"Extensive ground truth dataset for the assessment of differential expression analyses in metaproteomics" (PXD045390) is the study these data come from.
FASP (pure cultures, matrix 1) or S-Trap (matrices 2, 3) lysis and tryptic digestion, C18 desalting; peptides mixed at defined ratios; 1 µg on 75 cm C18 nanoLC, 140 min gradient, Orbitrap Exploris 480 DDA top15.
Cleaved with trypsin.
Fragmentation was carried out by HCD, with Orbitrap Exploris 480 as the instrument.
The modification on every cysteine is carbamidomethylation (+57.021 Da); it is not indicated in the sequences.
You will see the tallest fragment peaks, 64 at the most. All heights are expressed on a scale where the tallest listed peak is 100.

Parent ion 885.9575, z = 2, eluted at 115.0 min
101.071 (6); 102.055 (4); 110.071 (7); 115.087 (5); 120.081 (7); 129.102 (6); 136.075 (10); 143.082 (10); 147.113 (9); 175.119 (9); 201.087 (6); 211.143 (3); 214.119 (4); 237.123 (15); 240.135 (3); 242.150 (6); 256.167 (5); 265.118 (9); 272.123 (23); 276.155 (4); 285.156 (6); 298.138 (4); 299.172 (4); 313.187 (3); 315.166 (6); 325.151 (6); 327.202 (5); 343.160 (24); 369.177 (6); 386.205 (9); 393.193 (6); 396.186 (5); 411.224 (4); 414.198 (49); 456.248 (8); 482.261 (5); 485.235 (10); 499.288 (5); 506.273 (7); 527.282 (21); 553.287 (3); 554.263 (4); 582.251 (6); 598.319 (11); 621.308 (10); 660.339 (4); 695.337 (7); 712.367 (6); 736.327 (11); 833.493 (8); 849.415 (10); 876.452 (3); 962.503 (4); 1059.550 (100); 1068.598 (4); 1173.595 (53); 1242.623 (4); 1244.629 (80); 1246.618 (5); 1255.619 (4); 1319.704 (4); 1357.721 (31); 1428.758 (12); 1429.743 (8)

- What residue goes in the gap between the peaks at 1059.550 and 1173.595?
  Difference 114.045, in line with asparagine (N) (residue mass 114.043).

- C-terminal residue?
  Arginine (R).

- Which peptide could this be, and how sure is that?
  AAEAAIANPLLDDISMR
Conf.: firm, 99%

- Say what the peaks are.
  [(102.055, "imm. E"), (115.087, "a2+"), (143.082, "b2+"), (175.119, "y1+"), (201.087, "int(AE)"), (211.143, "int(PL)"), (256.167, "int(AAI)"), (272.123, "b3+"), (299.172, "int(IAN)"), (315.166, "a4+"), (325.151, "b4-H2O+"), (327.202, "int(AAIA)"), (343.160, "b4+"), (386.205, "a5+"), (393.193, "y3+"), (396.186, "b5-H2O+"), (414.198, "b5+"), (499.288, "a6+"), (506.273, "y4+"), (527.282, "b6+"), (598.319, "b7+"), (621.308, "y5+"), (695.337, "b8-NH3+"), (712.367, "b8+"), (736.327, "y6+"), (849.415, "y7+"), (962.503, "y8+"), (1059.550, "y9+"), (1173.595, "y10+"), (1244.629, "y11+"), (1357.721, "y12+"), (1428.758, "y13+")]

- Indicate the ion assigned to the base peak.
  Ion y9+ is the peak at m/z 1059.550: the last 9 residues (PLLDDISMR), charge 1+.

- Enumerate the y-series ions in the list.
  y1, y3, y4, y5, y6, y7, y8, y9, y10, y11, y12 and y13.

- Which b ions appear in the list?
  b2, b3, b4, b5, b6, b7 and b8.